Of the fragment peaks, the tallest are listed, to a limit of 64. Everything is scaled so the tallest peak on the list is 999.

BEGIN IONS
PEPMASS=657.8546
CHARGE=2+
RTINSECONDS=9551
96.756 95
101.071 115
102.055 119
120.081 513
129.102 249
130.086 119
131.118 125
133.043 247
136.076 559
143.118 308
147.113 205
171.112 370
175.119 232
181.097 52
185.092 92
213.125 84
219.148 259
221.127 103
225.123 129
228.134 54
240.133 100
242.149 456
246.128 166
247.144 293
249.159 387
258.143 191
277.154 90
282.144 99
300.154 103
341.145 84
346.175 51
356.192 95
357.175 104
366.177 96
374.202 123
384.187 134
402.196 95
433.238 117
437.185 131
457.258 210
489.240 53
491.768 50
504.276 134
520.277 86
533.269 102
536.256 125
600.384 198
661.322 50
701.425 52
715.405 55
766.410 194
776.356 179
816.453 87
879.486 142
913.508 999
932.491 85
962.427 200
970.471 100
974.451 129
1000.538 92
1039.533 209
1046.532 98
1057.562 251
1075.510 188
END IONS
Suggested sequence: SGLGSPTDINVVR
Estimated confidence: 99%
Molecular formula: C55H95N17O20
Intensity explained: 27%
Precursor neutral mass: 1313.695 Da
What each peak is:
m/z 175.119: y1
m/z 228.134: int GLG
m/z 240.133: b3-H2O
m/z 258.143: b3
m/z 374.202: a5
m/z 384.187: b5-H2O
m/z 402.196: b5
m/z 457.258: y8^2+
m/z 491.768: y9-H2O^2+
m/z 520.277: y10-H2O^2+
m/z 600.384: y5
m/z 715.405: y6
m/z 816.453: y7
m/z 913.508: y8
m/z 1000.538: y9
m/z 1057.562: y10

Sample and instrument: Sample from Trichoplax sp. H2. Sample details: material: whole animals. Proteins were subjected to digestion with trypsin. The instrument in this experiment was Q Exactive; ions were fragmented by HCD.